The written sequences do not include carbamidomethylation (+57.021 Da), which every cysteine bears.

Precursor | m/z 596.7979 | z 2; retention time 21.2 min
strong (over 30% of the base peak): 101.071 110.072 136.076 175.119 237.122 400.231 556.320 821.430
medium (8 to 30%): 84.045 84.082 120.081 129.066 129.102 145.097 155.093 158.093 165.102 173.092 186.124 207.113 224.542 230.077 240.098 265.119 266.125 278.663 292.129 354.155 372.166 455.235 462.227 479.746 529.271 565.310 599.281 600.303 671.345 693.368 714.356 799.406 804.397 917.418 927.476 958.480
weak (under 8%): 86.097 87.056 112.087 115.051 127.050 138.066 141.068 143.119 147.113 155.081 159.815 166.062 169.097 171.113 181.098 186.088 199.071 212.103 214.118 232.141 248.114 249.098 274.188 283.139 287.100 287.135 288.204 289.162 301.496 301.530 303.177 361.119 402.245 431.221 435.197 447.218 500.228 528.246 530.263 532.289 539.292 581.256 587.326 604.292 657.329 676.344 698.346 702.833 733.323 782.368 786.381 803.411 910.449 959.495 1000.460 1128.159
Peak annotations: 175.12 y1 +R; 289.16 y2 +N; 402.25 y3 +L; 565.31 y4 +Y; 693.37 y5 +Q; 821.43 y6 +Q; 958.48 y7 +H; 479.75 y7++; 372.17 b3 +AYH; 500.23 b4 +Q; 158.09 y1-NH3; 676.34 y5-NH3; 804.40 y6-NH3; 354.16 b3-H2O; 1000.46 b8-H2O; 207.11 a2; 84.05 immonium Q-NH3; 86.10 immonium L/I; 87.06 immonium N; 101.07 immonium Q; 110.07 immonium H; 112.09 immonium R-NH3; 136.08 immonium Y
What it could be: {"AYHQQYLNR": "high"}
PTMs: none | Calculated mass: 1191.5785 Da | Mass error: +2.3 ppm | Explained intensity: 35% | Backbone bonds with an ion: 7 of 8 | Measured neutral mass: 1191.581 Da

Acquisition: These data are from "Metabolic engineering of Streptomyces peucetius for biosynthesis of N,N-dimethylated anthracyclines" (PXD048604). The sample was obtained from Streptomyces peucetius subsp. caesius. Protease for the digest: trypsin. The spectra come from Q Exactive HF, and fragmentation was by HCD.